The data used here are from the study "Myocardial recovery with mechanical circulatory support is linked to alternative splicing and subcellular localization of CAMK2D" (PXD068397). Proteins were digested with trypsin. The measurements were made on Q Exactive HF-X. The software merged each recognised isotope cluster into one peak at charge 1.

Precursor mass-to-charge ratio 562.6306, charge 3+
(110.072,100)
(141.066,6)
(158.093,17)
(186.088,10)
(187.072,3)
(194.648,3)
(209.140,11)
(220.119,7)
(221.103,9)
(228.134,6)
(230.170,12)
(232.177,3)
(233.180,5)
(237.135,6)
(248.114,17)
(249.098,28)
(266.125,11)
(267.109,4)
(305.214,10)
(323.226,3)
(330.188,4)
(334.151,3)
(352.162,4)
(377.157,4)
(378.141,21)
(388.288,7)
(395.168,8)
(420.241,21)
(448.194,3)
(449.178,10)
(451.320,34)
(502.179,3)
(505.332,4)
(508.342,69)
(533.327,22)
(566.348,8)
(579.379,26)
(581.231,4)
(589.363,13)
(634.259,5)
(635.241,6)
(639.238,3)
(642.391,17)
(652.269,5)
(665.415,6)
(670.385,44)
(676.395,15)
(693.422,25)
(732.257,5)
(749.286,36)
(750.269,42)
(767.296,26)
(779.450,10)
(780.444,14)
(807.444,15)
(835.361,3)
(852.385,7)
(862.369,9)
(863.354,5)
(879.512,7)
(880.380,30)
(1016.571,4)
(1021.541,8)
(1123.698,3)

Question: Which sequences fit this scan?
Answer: QHEADADLINAGK[TMTpro] (prob. 99%)

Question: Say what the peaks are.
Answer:
imm. H 110.072
internal NA-CO 158.093
internal NA 186.088
internal AD 187.072
internal IN 228.134
b2-H2O 248.114
b2-NH3 249.098
b2 266.125
internal HE 267.109
whole tag 305.214
b3-H2O 377.157
b3-NH3 378.141
b3 395.168
b4-H2O 448.194
b4-NH3 449.178
y1 451.320
y2 508.342
y3 579.379
b5 581.231
b6-H2O 634.259
b6-NH3 635.241
b6 652.269
y4-NH3 676.395
y4 693.422
b7-H2O 749.286
b7-NH3 750.269
b7 767.296
a8 852.385
b8-H2O 862.369
b8-NH3 863.354
b8 880.380

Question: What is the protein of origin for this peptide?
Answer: Succinyl-CoA:3-ketoacid coenzyme A transferase 1, mitochondrial (OXCT1, P55809), residues 356 to 368.

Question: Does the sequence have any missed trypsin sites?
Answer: None present.

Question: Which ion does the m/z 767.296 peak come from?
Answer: m/z 767.296 is identified as b7, representing the first 7 residues (QHEADAD), charge 1+.

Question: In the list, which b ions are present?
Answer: b2, b3, b5, b6, b7 and b8.